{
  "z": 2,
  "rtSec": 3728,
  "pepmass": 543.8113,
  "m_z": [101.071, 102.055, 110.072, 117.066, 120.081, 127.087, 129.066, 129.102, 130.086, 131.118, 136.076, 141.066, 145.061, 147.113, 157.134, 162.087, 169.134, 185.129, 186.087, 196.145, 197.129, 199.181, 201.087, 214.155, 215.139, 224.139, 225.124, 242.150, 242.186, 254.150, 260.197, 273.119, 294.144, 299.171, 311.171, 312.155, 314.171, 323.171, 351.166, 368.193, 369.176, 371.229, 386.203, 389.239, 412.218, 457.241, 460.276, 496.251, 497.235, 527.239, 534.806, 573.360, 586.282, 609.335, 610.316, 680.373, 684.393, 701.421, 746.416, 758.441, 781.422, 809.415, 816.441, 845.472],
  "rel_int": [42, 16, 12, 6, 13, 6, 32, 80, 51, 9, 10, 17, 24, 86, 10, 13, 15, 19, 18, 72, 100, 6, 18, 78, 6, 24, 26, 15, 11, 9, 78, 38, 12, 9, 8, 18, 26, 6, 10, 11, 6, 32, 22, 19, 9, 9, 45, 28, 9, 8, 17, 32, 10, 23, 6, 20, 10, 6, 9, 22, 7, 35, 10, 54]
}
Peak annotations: 147.113 -> y1 | 260.197 -> y2 | 389.239 -> y3 | 460.276 -> y4 | 573.360 -> y5 | 701.421 -> y6 | 758.441 -> y7 | 845.472 -> y8 | 242.150 -> b2 | 386.203 -> b4 | 129.102 -> y1-H2O | 130.086 -> y1-NH3 | 242.186 -> y2-H2O | 371.229 -> y3-H2O | 684.393 -> y6-NH3 | 224.139 -> b2-H2O | 225.124 -> b2-NH3 | 311.171 -> b3-H2O | 312.155 -> b3-NH3 | 368.193 -> b4-H2O | 369.176 -> b4-NH3 | 496.251 -> b5-H2O | 497.235 -> b5-NH3 | 609.335 -> b6-H2O | 610.316 -> b6-NH3 | 680.373 -> b7-H2O | 809.415 -> b8-H2O | 101.071 -> a1 | 214.155 -> a2 | 534.806 -> prec-H2O++ | 117.066 -> int(SG-CO) | 145.061 -> int(SG) | 157.134 -> int(LA-CO) | 185.129 -> int(LA) | 186.087 -> int(GQ) | 201.087 -> int(AE) | 273.119 -> int(SGQ) | 299.171 -> int(GQL) | 314.171 -> int(LAE) | 102.055 -> immonium E
Ranked matches:
  QLSGQLAELK (confidence 0.99)
Modified residues: none | Elemental formula: C47H83N13O16 | Theoretical neutral mass: 1085.6081 Da | Error: -0.0 ppm | Source protein: Inositol 1,4,5-trisphosphate-gated calcium channel ITPR2 (Itpr2, Q9Z329) | Residues: 2662-2671 | Organism: Mus musculus | Neutral mass: 1085.608 Da

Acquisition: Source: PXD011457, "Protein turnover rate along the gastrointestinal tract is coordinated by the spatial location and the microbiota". The analysed material came from Mus musculus. Sample conditions: fraction: SAX fraction pH 11. The proteins were cleaved with trypsin. Fragmentation by HCD.